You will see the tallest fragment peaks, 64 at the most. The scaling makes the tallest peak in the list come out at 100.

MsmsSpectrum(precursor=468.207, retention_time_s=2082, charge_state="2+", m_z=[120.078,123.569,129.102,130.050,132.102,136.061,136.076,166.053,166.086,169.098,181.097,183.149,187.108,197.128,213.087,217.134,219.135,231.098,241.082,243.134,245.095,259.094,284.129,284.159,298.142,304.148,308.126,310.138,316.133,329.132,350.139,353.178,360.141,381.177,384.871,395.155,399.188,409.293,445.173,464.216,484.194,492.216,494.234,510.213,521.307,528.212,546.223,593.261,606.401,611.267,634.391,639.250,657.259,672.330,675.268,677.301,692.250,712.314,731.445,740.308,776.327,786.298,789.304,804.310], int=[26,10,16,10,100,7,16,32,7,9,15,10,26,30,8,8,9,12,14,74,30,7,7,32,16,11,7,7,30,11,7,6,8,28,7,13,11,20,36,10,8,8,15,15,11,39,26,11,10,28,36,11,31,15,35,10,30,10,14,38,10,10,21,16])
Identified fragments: 132.10 (y1) | 245.10 (b2) | 316.13 (b3) | 445.17 (b4) | 546.22 (b5) | 675.27 (b6) | 804.31 (b7) | 243.13 (y2-H2O) | 181.10 (b2-CH4SO) | 381.18 (b4-CH4SO) | 528.21 (b5-H2O) | 611.27 (b6-CH4SO) | 657.26 (b6-H2O) | 740.31 (b7-CH4SO) | 786.30 (b7-H2O) | 298.14 (int. PAE) | 360.14 (int. ETE) | 399.19 (int. PAET)
Sequences that fit:
- M[Oxidation]PAETEEL (confidence 98%)
Mods: oxidation on M1
Intensity explained: 48%
Bond coverage: 6 of 7
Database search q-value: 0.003
Protein: FHF complex subunit HOOK-interacting protein 2B (FHIP2B, Q86V87)
Species: Homo sapiens
Observed mass: 934.399 Da
Residues whose order the peaks leave open: M1-P2

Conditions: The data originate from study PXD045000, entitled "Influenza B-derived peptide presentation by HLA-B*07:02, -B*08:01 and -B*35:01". Source organism: Homo sapiens. The sample: strain: C1R.B*35:01; material: B-lymphoblastoid cells; genotype: transfected with HLA-B*35:01; treatment: uninfected; extract: HLA class I peptides immunopurified with W6/32 antibody; fraction: pool 3. Digestion: none; peptides measured without protease treatment. Instrument used: Q Exactive.